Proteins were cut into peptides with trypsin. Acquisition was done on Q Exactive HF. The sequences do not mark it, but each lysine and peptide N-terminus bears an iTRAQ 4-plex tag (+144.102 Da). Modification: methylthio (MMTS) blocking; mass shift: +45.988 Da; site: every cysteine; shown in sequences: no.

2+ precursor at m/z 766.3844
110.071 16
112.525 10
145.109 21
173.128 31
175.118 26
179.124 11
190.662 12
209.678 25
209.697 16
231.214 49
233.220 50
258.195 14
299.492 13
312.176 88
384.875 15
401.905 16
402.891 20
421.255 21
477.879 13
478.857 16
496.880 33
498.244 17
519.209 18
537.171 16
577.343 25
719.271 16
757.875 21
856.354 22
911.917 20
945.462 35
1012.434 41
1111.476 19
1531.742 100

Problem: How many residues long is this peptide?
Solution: It has 13 residues.

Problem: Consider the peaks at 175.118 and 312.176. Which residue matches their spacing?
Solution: The observed gap, 137.058, agrees with the residue mass of histidine (H), 137.059.

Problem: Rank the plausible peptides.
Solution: LYVGVGDADADHR 99%

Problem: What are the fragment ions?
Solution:
y1	175.118
y2	312.176
y4	498.244
y8	856.354
y10	1012.434
b1	258.195
b2	421.255
b4	577.343
precursor-NH3++	757.875
imm(H)	110.071
whole tag	145.109

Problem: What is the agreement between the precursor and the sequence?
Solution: -0.4 ppm, based on a calculated m/z of 766.3847.